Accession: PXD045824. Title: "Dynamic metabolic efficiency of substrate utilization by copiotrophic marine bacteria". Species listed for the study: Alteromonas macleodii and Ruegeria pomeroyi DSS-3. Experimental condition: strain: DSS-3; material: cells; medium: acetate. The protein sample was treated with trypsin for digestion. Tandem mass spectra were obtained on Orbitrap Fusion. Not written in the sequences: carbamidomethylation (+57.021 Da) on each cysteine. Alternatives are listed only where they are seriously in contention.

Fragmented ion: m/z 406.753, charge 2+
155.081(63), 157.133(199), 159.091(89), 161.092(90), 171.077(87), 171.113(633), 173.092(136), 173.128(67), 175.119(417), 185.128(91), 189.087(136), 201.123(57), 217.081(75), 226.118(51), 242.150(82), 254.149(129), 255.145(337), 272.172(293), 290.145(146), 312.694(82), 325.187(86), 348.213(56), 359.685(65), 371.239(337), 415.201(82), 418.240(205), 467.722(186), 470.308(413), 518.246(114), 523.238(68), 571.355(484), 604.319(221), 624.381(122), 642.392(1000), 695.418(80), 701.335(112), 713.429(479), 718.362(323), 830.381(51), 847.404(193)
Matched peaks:
mz,ion
155.081,AT-H2O internal
171.113,b2
173.092,AT internal
173.128,TV-CO internal
175.119,y1
201.123,TV internal
242.150,b3
255.145,y2-NH3
272.172,y2
312.694,y6-H2O++
325.187,b4-H2O
348.213,y7-H2O++
371.239,y3
470.308,y4
571.355,y5
624.381,y6-H2O
642.392,y6
695.418,y7-H2O
713.429,y7
Interpretation: VAATVVPR (99%)
Monoisotopic mass: 811.4916 Da
Intensity explained: 66%
Bonds covered: 7 of 7
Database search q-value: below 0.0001
Measured neutral mass: 811.491 Da
Residues whose order the peaks leave open: none
Probable second peptide in the scan: IATSENWKDR, charge 3, m/z 407.21; its peaks: b2 185.128, y2 290.145, y3 418.240, y4 604.319, y5 718.362, y6 847.404